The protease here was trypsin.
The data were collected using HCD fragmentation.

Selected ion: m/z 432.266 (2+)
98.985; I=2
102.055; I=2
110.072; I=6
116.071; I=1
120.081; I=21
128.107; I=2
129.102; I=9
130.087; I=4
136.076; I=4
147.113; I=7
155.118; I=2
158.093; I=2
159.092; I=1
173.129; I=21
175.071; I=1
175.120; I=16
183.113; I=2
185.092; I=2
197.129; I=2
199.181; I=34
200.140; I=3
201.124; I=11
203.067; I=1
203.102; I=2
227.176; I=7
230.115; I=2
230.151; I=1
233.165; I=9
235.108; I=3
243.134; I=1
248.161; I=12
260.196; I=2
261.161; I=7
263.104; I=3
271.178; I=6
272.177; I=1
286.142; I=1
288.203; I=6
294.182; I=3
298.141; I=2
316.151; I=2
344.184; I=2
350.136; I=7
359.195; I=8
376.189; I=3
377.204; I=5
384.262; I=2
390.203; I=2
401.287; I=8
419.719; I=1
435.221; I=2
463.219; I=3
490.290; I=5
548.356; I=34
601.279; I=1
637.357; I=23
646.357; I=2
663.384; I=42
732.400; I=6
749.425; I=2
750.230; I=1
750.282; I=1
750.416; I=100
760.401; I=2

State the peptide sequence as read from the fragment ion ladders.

Neutral mass 862.517 Da (precursor m/z 432.266, 2+).

y-ion ladder, read starting at the C-terminus, from H2O plus a proton (19.018):
y1 147.113: +128.095 = K
y2 248.161: +101.048 = T
y3 377.204: +129.043 = E
y4 490.290: +113.086 = L/I
y5 637.357: +147.067 = F
Delta mass, final y ion to intact peptide (MH+): 226.17 = a mass that would fit L/I + L/I

From these steps alone: <226.17>FLETK. Read L as L or I.

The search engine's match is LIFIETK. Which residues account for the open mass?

The gap of 226.17 is LI, calculated 226.168.
Calculated mass 862.516 Da; observed 862.517 Da.

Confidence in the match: very strong
Assignments: 147.113 [y1], 248.161 [y2], 377.204 [y3], 490.290 [y4], 637.357 [y5], 227.176 [b2], 129.102 [y1-H2O], 130.087 [y1-NH3], 230.151 [y2-H2O], 359.195 [y3-H2O], 199.181 [a2], 344.184 [int IET], 390.203 [int FIE], 102.055 [E immonium], 120.081 [F immonium]
Probable second peptide in the scan: ISDFILR, charge 2, m/z 432.25; its peaks: 175.120 [y1], 201.124 [b2], 288.203 [y2], 316.151 [b3], 401.287 [y3], 463.219 [b4], 548.356 [y4], 663.384 [y5], 750.416 [y6]